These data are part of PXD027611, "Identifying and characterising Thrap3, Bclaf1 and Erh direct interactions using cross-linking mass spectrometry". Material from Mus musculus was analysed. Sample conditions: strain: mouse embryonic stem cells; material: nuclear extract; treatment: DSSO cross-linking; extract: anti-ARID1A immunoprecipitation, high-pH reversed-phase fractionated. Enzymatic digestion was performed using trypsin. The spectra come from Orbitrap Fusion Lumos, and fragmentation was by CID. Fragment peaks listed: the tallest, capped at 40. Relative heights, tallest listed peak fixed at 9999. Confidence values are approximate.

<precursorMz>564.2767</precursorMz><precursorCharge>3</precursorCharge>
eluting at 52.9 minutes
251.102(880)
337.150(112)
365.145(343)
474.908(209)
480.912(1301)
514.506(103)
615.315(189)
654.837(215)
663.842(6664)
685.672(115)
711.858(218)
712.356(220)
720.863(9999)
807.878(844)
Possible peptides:
  SYNPTFEDHQALLR: 0.60
Neutral mass: 1689.808 Da
Annotated peaks:
251.102  b2
337.150  a3
365.145  b3
480.912  y12+++
615.315  y10++
654.837  y11-H2O++
663.842  y11++
711.858  y12-H2O++
712.356  y12-NH3++
720.863  y12++